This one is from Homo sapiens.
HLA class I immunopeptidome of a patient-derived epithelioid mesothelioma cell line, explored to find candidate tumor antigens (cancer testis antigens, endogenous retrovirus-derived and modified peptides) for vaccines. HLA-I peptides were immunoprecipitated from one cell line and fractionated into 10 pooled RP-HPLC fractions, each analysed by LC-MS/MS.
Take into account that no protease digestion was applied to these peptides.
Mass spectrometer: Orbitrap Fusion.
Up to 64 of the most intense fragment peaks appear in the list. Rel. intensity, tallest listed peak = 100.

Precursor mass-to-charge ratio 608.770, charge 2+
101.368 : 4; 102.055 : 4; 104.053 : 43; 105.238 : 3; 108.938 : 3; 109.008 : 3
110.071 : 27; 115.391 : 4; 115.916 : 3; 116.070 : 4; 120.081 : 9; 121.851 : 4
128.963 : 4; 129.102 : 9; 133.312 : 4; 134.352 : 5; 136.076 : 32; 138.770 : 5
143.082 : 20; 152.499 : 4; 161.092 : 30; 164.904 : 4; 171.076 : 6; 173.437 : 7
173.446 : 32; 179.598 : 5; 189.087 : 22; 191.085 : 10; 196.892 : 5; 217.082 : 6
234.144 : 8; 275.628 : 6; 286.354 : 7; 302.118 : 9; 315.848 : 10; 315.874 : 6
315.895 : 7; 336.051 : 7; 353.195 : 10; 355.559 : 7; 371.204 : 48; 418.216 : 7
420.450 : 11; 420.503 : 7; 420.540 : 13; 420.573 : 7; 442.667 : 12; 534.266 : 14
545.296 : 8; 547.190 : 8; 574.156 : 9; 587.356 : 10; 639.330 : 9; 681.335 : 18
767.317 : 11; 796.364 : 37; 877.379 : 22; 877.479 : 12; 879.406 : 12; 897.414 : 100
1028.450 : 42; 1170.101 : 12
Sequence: TSMTDFYHSK
Confidence: 99%
Mods: none
Formula: C53H77N13O18S
Species: Homo sapiens
Peak labels:
101.368 : 4 ?; 102.055 : 4 ?; 104.053 : 43 imm M; 105.238 : 3 ?; 108.938 : 3 ?; 109.008 : 3 ?
110.071 : 27 imm H; 115.391 : 4 ?; 115.916 : 3 ?; 116.070 : 4 ?; 120.081 : 9 imm F; 121.851 : 4 ?
128.963 : 4 ?; 129.102 : 9 y(1)-H2O; 133.312 : 4 ?; 134.352 : 5 ?; 136.076 : 32 imm Y; 138.770 : 5 ?
143.082 : 20 ?; 152.499 : 4 ?; 161.092 : 30 a(2); 164.904 : 4 ?; 171.076 : 6 b(2)-H2O; 173.437 : 7 ?
173.446 : 32 ?; 179.598 : 5 ?; 189.087 : 22 b(2); 191.085 : 10 ?; 196.892 : 5 ?; 217.082 : 6 internal-TD
234.144 : 8 y(2); 275.628 : 6 ?; 286.354 : 7 ?; 302.118 : 9 b(3)-H2O; 315.848 : 10 ?; 315.874 : 6 ?
315.895 : 7 ?; 336.051 : 7 ?; 353.195 : 10 y(3)-H2O; 355.559 : 7 ?; 371.204 : 48 y(3); 418.216 : 7 ?
420.450 : 11 ?; 420.503 : 7 ?; 420.540 : 13 ?; 420.573 : 7 ?; 442.667 : 12 ?; 534.266 : 14 y(4)
545.296 : 8 ?; 547.190 : 8 ?; 574.156 : 9 ?; 587.356 : 10 ?; 639.330 : 9 ?; 681.335 : 18 y(5)
767.317 : 11 ?; 796.364 : 37 y(6); 877.379 : 22 ?; 877.479 : 12 ?; 879.406 : 12 y(7)-H2O; 897.414 : 100 y(7)
1028.450 : 42 y(8); 1170.101 : 12 ?